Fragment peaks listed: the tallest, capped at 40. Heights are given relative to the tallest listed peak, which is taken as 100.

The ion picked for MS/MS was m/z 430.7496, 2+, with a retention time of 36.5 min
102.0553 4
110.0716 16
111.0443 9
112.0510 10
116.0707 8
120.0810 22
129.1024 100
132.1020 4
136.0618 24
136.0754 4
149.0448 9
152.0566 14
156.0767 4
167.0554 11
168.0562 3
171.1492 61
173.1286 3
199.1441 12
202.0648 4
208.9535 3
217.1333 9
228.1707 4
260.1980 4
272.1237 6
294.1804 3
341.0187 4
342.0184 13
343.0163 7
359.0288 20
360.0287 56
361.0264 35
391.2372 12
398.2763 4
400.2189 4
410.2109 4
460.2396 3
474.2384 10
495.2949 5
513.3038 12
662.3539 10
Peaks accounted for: 391.2372: y3 | 662.3539: y6 | 199.1441: b2 | 171.1492: a2
Possible sequences:
#1 VVDGVKLM | 75%
#2 another sequence or form | 25%
Precursor neutral mass: 859.485 Da

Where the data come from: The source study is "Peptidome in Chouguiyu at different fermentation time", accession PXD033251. Source species: Siniperca chuatsi. Recorded for this sample: material: fermented fish (Chouguiyu); treatment: spontaneous fermentation; time: 8 days fermentation; extract: peptide extract (0.01 M HCl, ethanol deproteinised). The peptides went into the measurement without being digested by a protease. Mass spectrometer Q Exactive HF, fragmentation HCD.